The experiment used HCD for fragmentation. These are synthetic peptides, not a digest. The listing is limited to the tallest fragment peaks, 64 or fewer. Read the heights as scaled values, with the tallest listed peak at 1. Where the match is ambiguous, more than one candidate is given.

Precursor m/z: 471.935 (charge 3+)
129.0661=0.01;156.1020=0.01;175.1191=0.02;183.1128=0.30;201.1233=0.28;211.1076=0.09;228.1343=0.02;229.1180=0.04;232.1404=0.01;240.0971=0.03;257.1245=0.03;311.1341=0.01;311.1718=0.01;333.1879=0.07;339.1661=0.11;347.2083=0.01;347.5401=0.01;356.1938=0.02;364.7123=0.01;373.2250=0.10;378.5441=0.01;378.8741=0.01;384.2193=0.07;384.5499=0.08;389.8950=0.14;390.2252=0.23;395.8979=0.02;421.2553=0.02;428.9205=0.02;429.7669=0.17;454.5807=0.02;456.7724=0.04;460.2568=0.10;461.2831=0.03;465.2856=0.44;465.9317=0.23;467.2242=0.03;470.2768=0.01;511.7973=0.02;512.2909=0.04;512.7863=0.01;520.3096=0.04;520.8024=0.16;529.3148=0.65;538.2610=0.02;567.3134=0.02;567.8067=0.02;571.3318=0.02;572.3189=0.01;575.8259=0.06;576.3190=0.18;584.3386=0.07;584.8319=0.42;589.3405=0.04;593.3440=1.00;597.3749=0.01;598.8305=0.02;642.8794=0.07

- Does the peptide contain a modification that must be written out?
  None to report.

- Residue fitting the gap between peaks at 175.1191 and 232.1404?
  The interval measures 57.0213 and matches glycine (G), residue mass 57.0215.

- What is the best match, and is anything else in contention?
  EVQQALRQKTGR, high, 99%

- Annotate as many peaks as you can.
  175.1191 y1 | 201.1233 a2 | 211.1076 b2-H2O | 228.1343 internal VQ | 229.1180 b2 | 232.1404 y2 | 257.1245 internal QQ | 333.1879 y3 | 339.1661 b3-H2O | 356.1938 internal VQQ | 364.7123 y6-NH3++ | 373.2250 y6++ | 395.8979 y10+++ | 421.2553 y7-NH3++ | 428.9205 y11+++ | 429.7669 y7++ | 456.7724 y8-NH3++ | 461.2831 y4 | 465.2856 y8++ | 465.9317 p-H2O+++ | 467.2242 b4-H2O | 520.3096 y9-H2O++ | 520.8024 y9-NH3++ | 529.3148 y9++ | 538.2610 b5-H2O | 571.3318 y5-H2O | 572.3189 y5-NH3 | 584.3386 y10-H2O++ | 584.8319 y10-NH3++ | 589.3405 y5 | 593.3440 y10++ | 642.8794 y11++